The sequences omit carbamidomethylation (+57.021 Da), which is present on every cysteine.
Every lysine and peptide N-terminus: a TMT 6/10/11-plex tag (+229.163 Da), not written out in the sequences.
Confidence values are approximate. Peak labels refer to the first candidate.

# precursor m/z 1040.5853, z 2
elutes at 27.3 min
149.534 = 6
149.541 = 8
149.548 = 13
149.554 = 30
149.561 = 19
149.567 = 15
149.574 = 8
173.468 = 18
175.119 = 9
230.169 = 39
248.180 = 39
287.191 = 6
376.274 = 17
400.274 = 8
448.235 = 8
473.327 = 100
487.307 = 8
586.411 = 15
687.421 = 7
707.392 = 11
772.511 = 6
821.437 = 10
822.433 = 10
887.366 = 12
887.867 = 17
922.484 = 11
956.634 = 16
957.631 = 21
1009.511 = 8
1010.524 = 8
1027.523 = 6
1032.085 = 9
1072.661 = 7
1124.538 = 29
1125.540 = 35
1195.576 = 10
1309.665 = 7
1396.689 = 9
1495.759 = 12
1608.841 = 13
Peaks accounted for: whole tag at 230.169; b1 at 287.191; y1 at 376.274; b2 at 400.274; y2 at 473.327; b3 at 487.307; y3 at 586.411; b5 at 707.392; y5 at 772.511; b6 at 821.437; b6 13C at 822.433; b7 at 922.484; y7 at 956.634; b8 at 1009.511; b9 at 1124.538; b9 13C at 1125.540; b10 at 1195.576
Proposed peptide: GLSGYNTSN[+0.9840]ALSVLPK (near certain, 99%)
Modified residues: deamidation on N9
Chemical formula: C87[13C]8H156N20[15N]2O29
Calculated monoisotopic mass: 2079.1618 Da
Residues whose order the peaks leave open: G4-Y5, S12-V13

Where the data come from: Species: Thermochaetoides thermophila. Conditions of this sample: strain: CGMCC 3.17990; material: mycelium; medium: CCM medium; time: 3 days growth; temperature: 30, 50 and 55 °C mixed in one TMT set; fraction: 14. Protease used: trypsin. The instrument was Q Exactive Plus, and the fragmentation method was HCD.